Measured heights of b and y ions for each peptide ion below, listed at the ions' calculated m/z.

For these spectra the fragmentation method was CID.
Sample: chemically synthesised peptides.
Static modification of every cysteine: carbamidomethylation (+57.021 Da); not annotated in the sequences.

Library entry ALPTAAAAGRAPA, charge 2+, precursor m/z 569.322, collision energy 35
477.262 / 100 y(11)++
951.537 / 92 b(11)
471.267 / 40 y(5)
667.377 / 31 b(8)
542.305 / 30 y(6)
880.500 / 29 b(10)
187.108 / 25 y(2)
525.303 / 18 b(6)
596.340 / 14 b(7)
613.342 / 14 y(7)
684.379 / 14 y(8)
258.145 / 11 y(3)
476.272 / 11 b(11)++
533.804 / 10 y(12)++
414.246 / 8 y(4)
524.799 / 8 b(12)++
724.399 / 8 b(9)
953.516 / 8 y(11)
454.266 / 7 b(5)
440.754 / 6 b(10)++
755.416 / 3 y(9)
383.229 / 1 b(4)

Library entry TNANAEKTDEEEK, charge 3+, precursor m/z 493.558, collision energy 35
632.289 / 100 y(11)++
415.704 / 24 b(8)++
539.749 / 18 y(9)++
216.098 / 16 b(2)
596.770 / 16 y(10)++
473.217 / 13 b(9)++
689.310 / 13 y(12)++
534.241 / 6 y(4)
439.709 / 5 y(7)++
504.230 / 5 y(8)++
276.155 / 4 y(2)
405.198 / 3 y(3)
472.215 / 3 b(5)
602.260 / 3 b(11)++
649.268 / 3 y(5)
287.135 / 2 b(3)
375.661 / 2 y(6)++
729.353 / 2 b(7)
666.781 / 1 b(12)++
750.315 / 1 y(6)

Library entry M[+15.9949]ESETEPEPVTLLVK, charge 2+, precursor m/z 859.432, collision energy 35
995.614 / 100 y(9)
723.250 / 23 b(6)
1124.656 / 15 y(10)
1225.704 / 14 y(11)
769.518 / 11 y(7)
573.397 / 6 y(5)
1441.778 / 6 y(13)
493.160 / 5 b(4)
1145.467 / 5 b(10)
277.085 / 4 b(2)
359.265 / 4 y(3)
594.208 / 4 b(5)
949.346 / 4 b(8)
1354.746 / 4 y(12)
1359.598 / 4 b(12)
1472.682 / 4 b(13)
1571.751 / 3 b(14)
364.117 / 2 b(3)
472.349 / 2 y(4)
1246.514 / 2 b(11)
820.303 / 1 b(7)
898.561 / 1 y(8)

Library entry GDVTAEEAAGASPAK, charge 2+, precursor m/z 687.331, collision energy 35
972.427 / 100 b(11)
402.235 / 99 y(4)
1059.459 / 63 b(12)
530.293 / 58 y(6)
315.203 / 45 y(3)
844.368 / 38 b(9)
930.453 / 33 y(10)
601.330 / 31 y(7)
801.410 / 20 y(9)
773.331 / 16 b(8)
1001.490 / 16 y(11)
672.367 / 15 y(8)
901.390 / 13 b(10)
473.272 / 11 y(5)
1102.537 / 11 y(12)
573.251 / 9 b(6)
444.209 / 8 b(5)
1227.549 / 8 b(14)
702.294 / 6 b(7)
373.172 / 5 b(4)
551.772 / 5 y(12)++
218.150 / 2 y(2)
272.124 / 2 b(3)
658.820 / 2 y(14)++
401.209 / 1 y(9)++
465.730 / 1 y(10)++
1156.512 / 1 b(13)

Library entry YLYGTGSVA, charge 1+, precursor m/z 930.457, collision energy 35
841.409 / 100 b(8)
654.309 / 48 y(7)
491.246 / 19 y(6)
742.341 / 19 b(7)
598.287 / 10 b(5)
655.309 / 10 b(6)
434.225 / 6 y(5)

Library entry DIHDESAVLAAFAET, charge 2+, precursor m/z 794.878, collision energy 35
735.349 / 100 b(14)++
1122.543 / 92 b(11)
1051.505 / 77 b(10)
670.828 / 60 b(13)++
867.384 / 55 b(8)
980.468 / 52 b(9)
635.309 / 50 b(12)++
1269.611 / 41 b(12)
722.372 / 35 y(7)
561.775 / 33 b(11)++
1340.648 / 27 b(13)
467.214 / 26 y(4)
538.251 / 22 y(5)
609.288 / 17 y(6)
768.316 / 11 b(7)
526.256 / 10 b(10)++
610.247 / 9 b(5)
821.440 / 7 y(8)
320.145 / 6 y(3)
697.279 / 4 b(6)
249.108 / 3 y(2)
737.365 / 3 y(14)++
680.823 / 2 y(13)++
892.477 / 2 y(9)
979.509 / 2 y(10)
366.177 / 1 b(3)
481.204 / 1 b(4)

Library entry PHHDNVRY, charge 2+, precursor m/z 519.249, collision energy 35
803.379 / 100 y(6)
235.119 / 75 b(2)
470.723 / 58 y(7)++
428.712 / 57 b(7)++
487.205 / 39 b(4)
666.321 / 25 y(5)
551.294 / 22 y(4)
437.251 / 19 y(3)
402.193 / 15 y(6)++
372.178 / 12 b(3)
182.081 / 8 y(1)
338.182 / 5 y(2)
700.316 / 5 b(6)
940.438 / 5 y(7)
601.248 / 3 b(5)
856.417 / 3 b(7)

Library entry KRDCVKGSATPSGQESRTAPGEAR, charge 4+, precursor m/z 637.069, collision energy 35
721.853 / 100 y(14)++
879.922 / 87 y(18)++
767.373 / 83 b(22)+++
552.285 / 51 b(10)++
472.749 / 43 y(9)++
772.377 / 40 y(15)++
246.156 / 26 y(2)
394.216 / 24 b(6)++
801.389 / 20 b(15)++
807.895 / 20 y(16)++
851.411 / 20 y(17)++
673.326 / 19 y(13)++
659.329 / 16 b(5)
501.761 / 15 b(9)++
716.015 / 15 y(21)+++
600.310 / 14 y(6)
481.571 / 13 y(14)+++
629.810 / 10 y(12)++
787.424 / 10 b(6)
529.273 / 9 y(5)
615.639 / 9 b(17)+++
857.459 / 9 y(8)
534.595 / 8 b(15)+++
400.230 / 7 b(3)
600.811 / 7 b(11)++
466.243 / 6 b(8)++
754.357 / 6 y(22)+++
791.052 / 6 b(23)+++
422.727 / 5 b(7)++
701.358 / 5 y(7)
844.446 / 5 b(7)
1008.998 / 5 b(19)++
515.253 / 4 y(15)+++
560.261 / 4 b(4)
724.359 / 4 b(21)+++
944.491 / 4 y(9)
1086.035 / 4 b(21)++
285.203 / 3 b(2)
586.950 / 3 y(18)+++
736.867 / 3 b(14)++
943.969 / 3 y(19)++
400.877 / 2 b(11)+++
429.887 / 2 b(12)+++
537.270 / 2 y(10)++
563.606 / 2 b(16)+++
567.943 / 2 y(17)+++
806.391 / 2 y(23)+++
1002.515 / 2 b(9)
1103.563 / 2 b(10)
420.209 / 1 y(12)+++
432.220 / 1 y(4)
449.220 / 1 y(13)+++
538.933 / 1 y(16)+++
649.322 / 1 b(18)+++

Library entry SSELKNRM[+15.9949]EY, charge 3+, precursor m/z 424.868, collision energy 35
549.766 / 100 y(8)++
593.282 / 26 y(9)++
485.245 / 20 y(7)++
175.071 / 8 b(2)
546.261 / 8 b(9)++
182.081 / 3 y(1)

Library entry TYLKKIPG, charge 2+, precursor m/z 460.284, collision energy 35
747.476 / 100 b(6)
173.092 / 85 y(2)
655.450 / 82 y(6)
265.118 / 49 b(2)
542.366 / 33 y(5)
328.229 / 26 y(6)++
378.202 / 25 b(3)
409.760 / 24 y(7)++
414.271 / 17 y(4)
634.392 / 17 b(5)
286.176 / 11 y(3)
374.242 / 6 b(6)++
422.768 / 6 b(7)++
506.297 / 3 b(4)
818.513 / 3 y(7)
253.652 / 1 b(4)++

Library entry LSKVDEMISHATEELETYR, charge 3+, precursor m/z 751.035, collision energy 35
961.944 / 100 y(16)++
912.409 / 91 y(15)++
1040.490 / 51 y(8)
606.308 / 29 b(11)++
939.442 / 29 y(7)
1111.527 / 28 y(9)
668.312 / 26 y(11)++
1025.991 / 26 y(17)++
790.375 / 24 y(13)++
854.896 / 24 y(14)++
681.357 / 23 y(5)
810.399 / 23 y(6)
568.273 / 20 y(4)
624.796 / 19 y(10)++
439.230 / 18 y(3)
428.287 / 17 b(4)
842.417 / 17 b(15)++
724.854 / 16 y(12)++
785.875 / 15 b(14)++
656.832 / 14 b(12)++
721.353 / 13 b(13)++
906.938 / 13 b(16)++
570.790 / 12 b(10)++
672.356 / 12 b(6)
916.481 / 12 b(8)
1003.513 / 11 b(9)
543.314 / 9 b(5)
556.267 / 9 y(9)++
329.218 / 8 b(3)
803.397 / 7 b(7)
1038.993 / 7 b(18)++
1069.507 / 7 y(18)++
957.462 / 6 b(17)++
1335.618 / 6 y(11)
338.182 / 5 y(2)
470.225 / 4 y(7)++
1248.585 / 4 y(10)
341.182 / 2 y(5)++
458.744 / 2 b(8)++
520.748 / 2 y(8)++
1140.572 / 2 b(10)
402.202 / 1 b(7)++
502.260 / 1 b(9)++
1211.609 / 1 b(11)
1312.657 / 1 b(12)
1448.702 / 1 y(12)
1579.742 / 1 y(13)

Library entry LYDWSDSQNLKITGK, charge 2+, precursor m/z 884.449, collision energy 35
746.376 / 100 y(13)++
988.579 / 94 y(9)
1190.638 / 90 y(11)
688.862 / 61 y(12)++
1463.717 / 53 b(12)
1103.605 / 43 y(10)
418.266 / 41 y(4)
827.907 / 33 y(14)++
305.182 / 31 y(3)
1222.537 / 31 b(10)
780.320 / 29 b(6)
867.352 / 29 b(7)
392.182 / 24 b(3)
546.361 / 24 y(5)
773.488 / 22 y(7)
1564.764 / 20 b(13)
1376.717 / 14 y(12)
1491.744 / 14 y(13)
578.261 / 12 b(4)
901.547 / 12 y(8)
1350.632 / 12 b(11)
659.445 / 10 y(6)
595.822 / 8 y(11)++
665.293 / 8 b(5)
811.396 / 8 b(14)++
995.411 / 6 b(8)
1621.786 / 6 b(14)
277.155 / 4 b(2)
494.793 / 4 y(9)++
552.306 / 4 y(10)++
675.820 / 4 b(11)++
1109.453 / 4 b(9)
782.886 / 2 b(13)++

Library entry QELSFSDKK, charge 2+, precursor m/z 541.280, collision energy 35
275.208 / 100 y(2)
807.352 / 60 b(7)
711.367 / 40 y(6)
824.451 / 40 y(7)